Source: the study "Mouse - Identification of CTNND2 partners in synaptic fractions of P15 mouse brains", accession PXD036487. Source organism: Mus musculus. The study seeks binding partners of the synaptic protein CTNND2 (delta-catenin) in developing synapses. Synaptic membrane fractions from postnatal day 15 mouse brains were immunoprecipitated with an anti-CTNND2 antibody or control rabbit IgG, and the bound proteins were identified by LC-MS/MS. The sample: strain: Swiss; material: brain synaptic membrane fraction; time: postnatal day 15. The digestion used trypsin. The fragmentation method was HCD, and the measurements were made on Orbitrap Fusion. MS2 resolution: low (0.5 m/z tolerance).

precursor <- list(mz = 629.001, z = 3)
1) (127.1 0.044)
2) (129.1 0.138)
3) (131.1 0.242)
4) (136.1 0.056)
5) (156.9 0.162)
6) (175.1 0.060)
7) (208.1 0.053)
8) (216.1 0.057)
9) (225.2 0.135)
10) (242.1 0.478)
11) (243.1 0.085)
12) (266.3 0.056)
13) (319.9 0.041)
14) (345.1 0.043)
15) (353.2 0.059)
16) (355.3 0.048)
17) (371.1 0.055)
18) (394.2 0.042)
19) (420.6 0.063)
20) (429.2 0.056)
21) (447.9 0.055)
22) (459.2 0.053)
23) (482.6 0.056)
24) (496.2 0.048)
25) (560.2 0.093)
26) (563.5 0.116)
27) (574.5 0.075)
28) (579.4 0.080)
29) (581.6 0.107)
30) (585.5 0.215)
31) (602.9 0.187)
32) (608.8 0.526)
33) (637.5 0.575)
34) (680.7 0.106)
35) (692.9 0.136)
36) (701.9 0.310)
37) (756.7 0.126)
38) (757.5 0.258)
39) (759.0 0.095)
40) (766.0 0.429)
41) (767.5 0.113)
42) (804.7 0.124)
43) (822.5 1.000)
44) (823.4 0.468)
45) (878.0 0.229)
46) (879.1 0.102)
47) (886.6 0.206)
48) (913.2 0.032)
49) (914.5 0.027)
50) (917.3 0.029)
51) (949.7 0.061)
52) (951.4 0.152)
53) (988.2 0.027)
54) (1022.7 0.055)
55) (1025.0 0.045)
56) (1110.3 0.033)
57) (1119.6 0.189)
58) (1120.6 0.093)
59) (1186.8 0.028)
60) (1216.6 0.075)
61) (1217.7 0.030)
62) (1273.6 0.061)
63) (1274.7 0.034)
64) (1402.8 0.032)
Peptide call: IQLQEGPPAKGQFNTTR
P(correct): 0.99
Competing matches: none found
Elemental formula: C82H133N25O26 | Theoretical neutral mass: 1883.9854 Da | Source protein: Oxysterol-binding protein-related protein 6 (Osbpl6, Q8BXR9) | Position in protein: 326-342 | Species: Mus musculus | Observed mass: 1883.981 Da | Order taken from the database: P7-A9, G11-T16
Marked peaks: y1 = 175.1, y7 = 823.4, y8 = 951.4, y11 = 1216.6, y11^2 = 608.8, y12 = 1273.6, y12^2 = 637.5, y13 = 1402.8, y13^2 = 701.9, y14^2 = 766.0, y15^2 = 822.5, y16^2 = 886.6, b2 = 242.1, b3 = 355.3, y13-18^2 = 692.9, y14-18^2 = 756.7, b2-17 = 225.2, y10^2 or b11^2 = 560.2, y10 or b11 = 1119.6, y11 13C = 1217.7, y12 13C = 1274.7